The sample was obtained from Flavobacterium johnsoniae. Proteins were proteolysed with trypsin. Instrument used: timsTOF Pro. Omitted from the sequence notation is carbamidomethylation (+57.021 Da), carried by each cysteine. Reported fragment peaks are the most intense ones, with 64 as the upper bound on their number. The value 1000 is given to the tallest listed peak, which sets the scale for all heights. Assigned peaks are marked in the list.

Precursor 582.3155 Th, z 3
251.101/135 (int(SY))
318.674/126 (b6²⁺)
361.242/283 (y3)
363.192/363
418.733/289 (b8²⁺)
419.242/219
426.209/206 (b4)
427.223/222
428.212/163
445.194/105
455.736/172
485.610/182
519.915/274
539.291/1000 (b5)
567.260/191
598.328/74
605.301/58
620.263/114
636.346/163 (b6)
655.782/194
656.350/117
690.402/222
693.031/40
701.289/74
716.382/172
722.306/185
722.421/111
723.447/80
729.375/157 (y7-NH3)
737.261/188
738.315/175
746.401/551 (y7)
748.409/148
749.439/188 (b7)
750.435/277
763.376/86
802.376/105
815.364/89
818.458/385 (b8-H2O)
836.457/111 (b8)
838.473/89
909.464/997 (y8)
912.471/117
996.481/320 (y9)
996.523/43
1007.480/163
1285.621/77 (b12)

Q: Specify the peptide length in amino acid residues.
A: 16 residues in total.

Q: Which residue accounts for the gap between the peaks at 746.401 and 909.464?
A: The gap is 163.063, which matches tyrosine (Y), residue mass 163.063.

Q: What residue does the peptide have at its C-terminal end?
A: It is lysine (K).

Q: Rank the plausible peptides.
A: GRPDIPLSYGDNVTLK (confidence 0.99)

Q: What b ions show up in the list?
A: b4, b5, b6, b7, b8 and b12.

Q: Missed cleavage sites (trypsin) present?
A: No missed cleavages.

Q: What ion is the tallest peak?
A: The annotation at m/z 539.291 is b5, which stands for the first 5 residues (GRPDI), charge 1+.

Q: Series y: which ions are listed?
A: y3, y7, y8 and y9.